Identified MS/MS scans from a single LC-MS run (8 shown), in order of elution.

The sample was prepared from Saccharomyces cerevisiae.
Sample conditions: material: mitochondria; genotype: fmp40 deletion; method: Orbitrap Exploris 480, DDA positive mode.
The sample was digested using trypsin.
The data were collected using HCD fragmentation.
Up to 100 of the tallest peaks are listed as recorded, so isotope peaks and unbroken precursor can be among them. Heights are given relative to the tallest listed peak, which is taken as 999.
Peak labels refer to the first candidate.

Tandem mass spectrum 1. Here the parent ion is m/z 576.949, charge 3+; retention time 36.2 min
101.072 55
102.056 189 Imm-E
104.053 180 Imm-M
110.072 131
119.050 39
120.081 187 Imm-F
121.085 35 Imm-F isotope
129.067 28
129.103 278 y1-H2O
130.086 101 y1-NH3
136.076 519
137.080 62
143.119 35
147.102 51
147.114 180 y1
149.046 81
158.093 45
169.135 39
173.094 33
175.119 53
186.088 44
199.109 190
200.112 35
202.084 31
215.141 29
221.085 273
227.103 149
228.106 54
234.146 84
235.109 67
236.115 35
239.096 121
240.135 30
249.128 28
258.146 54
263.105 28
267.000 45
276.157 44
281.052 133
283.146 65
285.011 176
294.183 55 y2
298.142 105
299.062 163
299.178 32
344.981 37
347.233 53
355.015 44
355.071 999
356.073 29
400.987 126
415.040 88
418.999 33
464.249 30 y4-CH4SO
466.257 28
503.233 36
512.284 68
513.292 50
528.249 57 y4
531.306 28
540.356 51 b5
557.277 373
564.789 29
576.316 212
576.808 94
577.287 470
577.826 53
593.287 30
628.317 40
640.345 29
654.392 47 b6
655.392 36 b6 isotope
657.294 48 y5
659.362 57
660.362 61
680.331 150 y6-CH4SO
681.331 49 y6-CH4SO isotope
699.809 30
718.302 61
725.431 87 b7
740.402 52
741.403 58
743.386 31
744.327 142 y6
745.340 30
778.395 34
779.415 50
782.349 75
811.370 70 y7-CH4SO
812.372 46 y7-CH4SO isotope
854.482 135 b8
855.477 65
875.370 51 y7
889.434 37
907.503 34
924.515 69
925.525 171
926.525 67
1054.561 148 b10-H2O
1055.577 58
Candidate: KLNALNAEMSESM[+15.9949]FK (prob. 0.99)
Elemental formula: C73H121N19O25S2
Monoisotopic mass: 1727.8222 Da
Bonds covered: 9 of 14
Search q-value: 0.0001
Species: Saccharomyces cerevisiae

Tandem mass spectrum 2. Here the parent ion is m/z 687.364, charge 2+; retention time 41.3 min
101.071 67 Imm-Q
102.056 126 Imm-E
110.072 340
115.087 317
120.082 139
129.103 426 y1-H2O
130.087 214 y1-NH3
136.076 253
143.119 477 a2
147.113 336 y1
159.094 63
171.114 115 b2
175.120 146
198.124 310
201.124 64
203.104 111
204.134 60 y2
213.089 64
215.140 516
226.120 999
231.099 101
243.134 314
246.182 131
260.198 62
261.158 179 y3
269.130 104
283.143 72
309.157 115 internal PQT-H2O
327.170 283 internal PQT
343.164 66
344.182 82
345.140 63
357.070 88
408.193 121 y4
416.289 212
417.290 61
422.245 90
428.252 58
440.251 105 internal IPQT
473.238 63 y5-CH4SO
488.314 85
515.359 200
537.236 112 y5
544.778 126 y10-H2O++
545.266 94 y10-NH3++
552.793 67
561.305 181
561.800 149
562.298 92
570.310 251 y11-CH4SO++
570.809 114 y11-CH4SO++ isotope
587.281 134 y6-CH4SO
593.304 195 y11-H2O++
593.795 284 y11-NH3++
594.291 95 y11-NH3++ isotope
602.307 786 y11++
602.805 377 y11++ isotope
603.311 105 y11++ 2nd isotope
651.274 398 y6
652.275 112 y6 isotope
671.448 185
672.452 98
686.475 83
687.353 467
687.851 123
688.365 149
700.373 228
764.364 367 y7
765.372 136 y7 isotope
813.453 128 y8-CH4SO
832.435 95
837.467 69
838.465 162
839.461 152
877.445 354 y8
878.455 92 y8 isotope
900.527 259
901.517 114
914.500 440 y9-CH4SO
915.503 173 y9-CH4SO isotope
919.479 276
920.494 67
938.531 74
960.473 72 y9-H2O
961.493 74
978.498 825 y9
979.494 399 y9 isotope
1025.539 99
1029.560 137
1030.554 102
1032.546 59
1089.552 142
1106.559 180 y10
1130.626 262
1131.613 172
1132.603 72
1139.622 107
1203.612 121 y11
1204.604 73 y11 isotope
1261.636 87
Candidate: GIPQTLLNEM[+15.9949]GGK (prob. 0.99)
Elemental formula: C58H100N16O20S
Monoisotopic mass: 1372.7021 Da
Bonds covered: 11 of 12
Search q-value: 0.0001
Species: Saccharomyces cerevisiae
Likely interfering peptide: LETENDGVVGLVK/2 at m/z 686.87, with 243.134 b2; 246.182 y2; 344.182 b3; 416.289 y4; 515.359 y5; 671.448 y7; 1029.560 y10

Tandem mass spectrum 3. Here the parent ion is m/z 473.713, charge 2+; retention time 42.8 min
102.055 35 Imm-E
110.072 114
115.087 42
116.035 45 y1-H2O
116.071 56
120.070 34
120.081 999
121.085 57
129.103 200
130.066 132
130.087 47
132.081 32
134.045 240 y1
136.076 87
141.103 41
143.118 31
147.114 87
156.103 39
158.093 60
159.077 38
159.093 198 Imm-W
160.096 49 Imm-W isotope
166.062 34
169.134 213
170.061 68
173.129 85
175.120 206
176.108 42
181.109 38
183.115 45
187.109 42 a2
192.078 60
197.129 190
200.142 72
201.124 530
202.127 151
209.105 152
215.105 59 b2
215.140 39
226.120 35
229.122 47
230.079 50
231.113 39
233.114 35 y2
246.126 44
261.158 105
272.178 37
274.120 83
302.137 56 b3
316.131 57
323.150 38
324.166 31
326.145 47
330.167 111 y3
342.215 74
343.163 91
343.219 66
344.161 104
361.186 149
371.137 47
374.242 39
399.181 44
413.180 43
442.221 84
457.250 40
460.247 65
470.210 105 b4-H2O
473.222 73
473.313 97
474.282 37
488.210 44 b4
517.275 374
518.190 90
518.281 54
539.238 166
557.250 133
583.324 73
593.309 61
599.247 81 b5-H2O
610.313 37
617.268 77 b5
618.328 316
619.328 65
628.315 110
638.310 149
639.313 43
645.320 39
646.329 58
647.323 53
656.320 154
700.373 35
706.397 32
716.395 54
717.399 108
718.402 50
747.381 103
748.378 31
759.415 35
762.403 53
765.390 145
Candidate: VDSWEPVD (prob. 0.90)
Elemental formula: C42H59N9O16
Monoisotopic mass: 945.4080 Da
Bonds covered: 6 of 7
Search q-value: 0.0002
Species: Saccharomyces cerevisiae

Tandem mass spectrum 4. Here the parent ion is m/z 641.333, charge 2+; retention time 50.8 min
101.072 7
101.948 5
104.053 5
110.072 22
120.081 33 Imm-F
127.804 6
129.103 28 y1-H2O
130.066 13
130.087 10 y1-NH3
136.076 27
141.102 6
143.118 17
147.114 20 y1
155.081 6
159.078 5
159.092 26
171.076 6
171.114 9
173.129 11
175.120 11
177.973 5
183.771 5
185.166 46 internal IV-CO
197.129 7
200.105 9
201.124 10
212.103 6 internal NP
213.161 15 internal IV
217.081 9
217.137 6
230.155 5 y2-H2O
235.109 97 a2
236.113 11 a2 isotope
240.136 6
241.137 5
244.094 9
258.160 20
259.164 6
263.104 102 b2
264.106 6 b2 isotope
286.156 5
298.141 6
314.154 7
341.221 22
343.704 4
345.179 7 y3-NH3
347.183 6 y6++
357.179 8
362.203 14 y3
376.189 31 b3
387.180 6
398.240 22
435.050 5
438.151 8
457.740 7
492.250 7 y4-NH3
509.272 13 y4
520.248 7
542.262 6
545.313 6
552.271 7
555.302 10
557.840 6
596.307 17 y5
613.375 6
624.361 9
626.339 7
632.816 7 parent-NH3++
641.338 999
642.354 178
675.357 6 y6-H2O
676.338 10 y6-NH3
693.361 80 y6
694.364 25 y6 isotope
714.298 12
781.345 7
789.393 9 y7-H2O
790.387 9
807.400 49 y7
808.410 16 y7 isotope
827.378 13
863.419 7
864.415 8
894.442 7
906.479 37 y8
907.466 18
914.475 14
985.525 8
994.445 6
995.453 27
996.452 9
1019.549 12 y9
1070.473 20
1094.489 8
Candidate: DFIVNPSFNTK (prob. 0.99)
Elemental formula: C59H88N14O18
Monoisotopic mass: 1280.6401 Da
Bonds covered: 8 of 10
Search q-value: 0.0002
Species: Saccharomyces cerevisiae

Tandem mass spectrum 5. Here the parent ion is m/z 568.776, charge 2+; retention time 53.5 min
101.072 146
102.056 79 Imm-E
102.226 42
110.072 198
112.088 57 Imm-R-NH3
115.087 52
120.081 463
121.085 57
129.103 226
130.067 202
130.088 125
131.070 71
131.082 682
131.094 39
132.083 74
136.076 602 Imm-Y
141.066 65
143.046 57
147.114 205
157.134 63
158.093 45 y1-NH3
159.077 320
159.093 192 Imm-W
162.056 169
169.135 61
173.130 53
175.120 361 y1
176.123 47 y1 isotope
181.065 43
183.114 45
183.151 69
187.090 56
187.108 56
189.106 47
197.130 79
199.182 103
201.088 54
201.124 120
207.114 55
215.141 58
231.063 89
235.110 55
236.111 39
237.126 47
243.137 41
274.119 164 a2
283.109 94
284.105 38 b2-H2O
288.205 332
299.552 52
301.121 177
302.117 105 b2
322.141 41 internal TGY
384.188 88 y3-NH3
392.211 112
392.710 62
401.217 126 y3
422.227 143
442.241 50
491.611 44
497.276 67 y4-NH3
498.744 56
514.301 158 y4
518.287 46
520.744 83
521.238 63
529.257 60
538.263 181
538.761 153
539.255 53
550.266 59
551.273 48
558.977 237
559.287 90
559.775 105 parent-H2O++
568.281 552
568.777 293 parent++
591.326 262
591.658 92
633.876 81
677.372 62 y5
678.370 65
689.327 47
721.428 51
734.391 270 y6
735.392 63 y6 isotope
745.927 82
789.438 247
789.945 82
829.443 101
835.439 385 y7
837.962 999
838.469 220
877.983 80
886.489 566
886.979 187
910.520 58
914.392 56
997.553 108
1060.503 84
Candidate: DWTGYLPER (prob. 0.99)
Elemental formula: C52H73N13O16
Monoisotopic mass: 1135.5298 Da
Bonds covered: 6 of 8
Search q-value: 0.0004
Species: Saccharomyces cerevisiae

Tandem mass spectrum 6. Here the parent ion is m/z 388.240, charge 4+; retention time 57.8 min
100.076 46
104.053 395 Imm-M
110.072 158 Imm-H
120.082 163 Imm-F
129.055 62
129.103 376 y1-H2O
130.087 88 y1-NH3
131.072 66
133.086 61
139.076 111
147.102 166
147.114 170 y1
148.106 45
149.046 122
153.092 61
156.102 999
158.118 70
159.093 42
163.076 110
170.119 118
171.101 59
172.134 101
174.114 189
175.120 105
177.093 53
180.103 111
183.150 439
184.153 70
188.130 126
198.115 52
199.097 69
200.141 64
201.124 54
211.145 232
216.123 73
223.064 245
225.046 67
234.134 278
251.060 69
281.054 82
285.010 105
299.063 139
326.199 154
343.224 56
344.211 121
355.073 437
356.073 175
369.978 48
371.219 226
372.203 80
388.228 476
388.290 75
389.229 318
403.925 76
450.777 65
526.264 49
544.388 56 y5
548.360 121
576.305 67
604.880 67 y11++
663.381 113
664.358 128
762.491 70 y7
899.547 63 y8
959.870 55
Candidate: MPLPLVHAFGVLKK (prob. 0.90)
Elemental formula: C75H124N18O15S
Monoisotopic mass: 1548.9214 Da
Bonds covered: 5 of 13
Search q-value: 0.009
Species: Saccharomyces cerevisiae

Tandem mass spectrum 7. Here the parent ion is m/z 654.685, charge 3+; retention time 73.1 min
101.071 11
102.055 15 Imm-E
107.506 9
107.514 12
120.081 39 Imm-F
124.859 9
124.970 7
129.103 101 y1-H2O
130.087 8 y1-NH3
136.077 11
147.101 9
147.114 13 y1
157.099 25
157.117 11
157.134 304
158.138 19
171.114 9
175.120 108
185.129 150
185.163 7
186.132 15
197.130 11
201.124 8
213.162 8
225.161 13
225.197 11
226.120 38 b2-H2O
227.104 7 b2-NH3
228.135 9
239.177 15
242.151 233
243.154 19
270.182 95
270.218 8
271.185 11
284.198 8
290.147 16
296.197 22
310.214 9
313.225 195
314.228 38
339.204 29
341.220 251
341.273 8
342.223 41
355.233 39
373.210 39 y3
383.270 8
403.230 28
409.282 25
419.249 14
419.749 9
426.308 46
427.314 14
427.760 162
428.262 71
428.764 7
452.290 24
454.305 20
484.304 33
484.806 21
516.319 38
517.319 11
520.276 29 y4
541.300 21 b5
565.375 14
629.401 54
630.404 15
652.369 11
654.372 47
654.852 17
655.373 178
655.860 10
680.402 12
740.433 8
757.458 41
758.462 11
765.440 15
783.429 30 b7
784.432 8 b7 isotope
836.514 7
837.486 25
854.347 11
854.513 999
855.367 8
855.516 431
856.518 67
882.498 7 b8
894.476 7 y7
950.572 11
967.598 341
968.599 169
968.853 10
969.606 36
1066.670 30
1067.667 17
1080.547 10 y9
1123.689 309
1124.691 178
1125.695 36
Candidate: KDTPVIEVADNFIFPEK (prob. 0.90)
Elemental formula: C91H140N20O28
Monoisotopic mass: 1961.0146 Da
Bonds covered: 7 of 16
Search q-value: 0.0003
Species: Saccharomyces cerevisiae

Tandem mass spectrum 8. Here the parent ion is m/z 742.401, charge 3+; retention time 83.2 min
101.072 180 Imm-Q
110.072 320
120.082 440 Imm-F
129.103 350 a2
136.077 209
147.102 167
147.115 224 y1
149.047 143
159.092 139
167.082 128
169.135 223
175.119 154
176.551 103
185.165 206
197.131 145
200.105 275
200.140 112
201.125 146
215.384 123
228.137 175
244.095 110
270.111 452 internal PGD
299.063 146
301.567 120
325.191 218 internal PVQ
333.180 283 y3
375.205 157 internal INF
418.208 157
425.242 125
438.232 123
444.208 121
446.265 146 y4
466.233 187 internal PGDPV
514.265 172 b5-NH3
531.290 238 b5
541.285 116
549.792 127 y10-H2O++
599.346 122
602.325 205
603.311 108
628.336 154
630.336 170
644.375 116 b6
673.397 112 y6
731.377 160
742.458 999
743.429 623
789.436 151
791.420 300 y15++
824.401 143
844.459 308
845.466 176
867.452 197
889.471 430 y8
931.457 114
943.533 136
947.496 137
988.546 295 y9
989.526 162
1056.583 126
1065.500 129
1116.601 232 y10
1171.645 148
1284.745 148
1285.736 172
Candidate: GVINFIPGDPVQVTDQVLADK (prob. 0.90)
Elemental formula: C100H161N25O32
Monoisotopic mass: 2224.1739 Da
Bonds covered: 9 of 20
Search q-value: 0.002
Species: Saccharomyces cerevisiae